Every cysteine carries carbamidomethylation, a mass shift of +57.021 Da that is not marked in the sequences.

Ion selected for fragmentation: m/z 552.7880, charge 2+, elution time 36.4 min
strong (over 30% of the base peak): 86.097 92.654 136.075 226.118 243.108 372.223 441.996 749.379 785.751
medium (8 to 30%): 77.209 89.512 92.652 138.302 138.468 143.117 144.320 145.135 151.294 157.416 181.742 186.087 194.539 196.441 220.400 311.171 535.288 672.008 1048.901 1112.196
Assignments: imm. L/I = 86.097, imm. Y = 136.075, b2 = 186.087, b3 = 243.108, y3 = 372.223, y4 = 535.288, y6 = 749.379
Assignment: ANGIDVYPQK
Confidence: 99%
Molecular formula: C49H77N13O16 | Precursor mass error: +0.3 ppm | Source protein: Septin 9a (SEPTIN9, A0A671XAH9) | Precursor neutral mass: 1103.561 Da

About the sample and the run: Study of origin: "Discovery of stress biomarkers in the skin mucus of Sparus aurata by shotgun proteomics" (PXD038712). Derived from Sparus aurata. Sample details: material: skin mucus; treatment: hypoxia. The proteins underwent trypsin digestion. Instrument: Q Exactive.